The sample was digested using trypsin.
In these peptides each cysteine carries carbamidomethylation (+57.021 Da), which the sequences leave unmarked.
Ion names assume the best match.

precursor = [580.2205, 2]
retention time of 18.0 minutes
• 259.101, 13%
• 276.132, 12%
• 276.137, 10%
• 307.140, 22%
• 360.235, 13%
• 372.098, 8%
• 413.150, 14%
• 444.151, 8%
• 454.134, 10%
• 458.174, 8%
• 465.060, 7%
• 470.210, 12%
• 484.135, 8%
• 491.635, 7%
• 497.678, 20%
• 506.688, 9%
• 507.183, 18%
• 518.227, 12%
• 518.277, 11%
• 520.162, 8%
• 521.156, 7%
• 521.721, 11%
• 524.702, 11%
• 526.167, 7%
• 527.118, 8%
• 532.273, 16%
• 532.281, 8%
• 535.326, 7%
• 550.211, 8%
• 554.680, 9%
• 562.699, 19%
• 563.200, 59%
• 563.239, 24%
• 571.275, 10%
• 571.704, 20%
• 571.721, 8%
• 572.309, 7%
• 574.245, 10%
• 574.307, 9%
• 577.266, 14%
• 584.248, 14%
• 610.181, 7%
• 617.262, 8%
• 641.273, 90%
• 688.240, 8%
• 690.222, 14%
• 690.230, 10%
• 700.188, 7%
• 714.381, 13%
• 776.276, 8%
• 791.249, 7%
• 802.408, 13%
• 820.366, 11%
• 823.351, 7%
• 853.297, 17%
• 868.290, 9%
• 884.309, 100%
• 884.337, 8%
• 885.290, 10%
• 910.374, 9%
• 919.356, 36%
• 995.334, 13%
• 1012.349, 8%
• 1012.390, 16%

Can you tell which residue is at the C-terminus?
Lysine (K).

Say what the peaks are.
| m/z | ion |
|---|---|
| 884.31 | y6 |
| 641.27 | y5 |
| 307.14 | y2 |
| 571.70 | precursor-17^2+ |
| 853.30 | b6 |
| 584.25 | y4 |
| 995.33 | y7-17 |
| 470.21 | y3 |
| 276.13 | b2 |
| 690.23 | b5 |
| 506.69 | y7^2+ |
| 1012.35 | y7 |

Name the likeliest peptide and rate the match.
FQY[+79.9663]GNYCK (confidence 99%)

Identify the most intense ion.
The signal at m/z 884.309 is annotated y6: the last 6 residues (YGNYCK), charge 1+.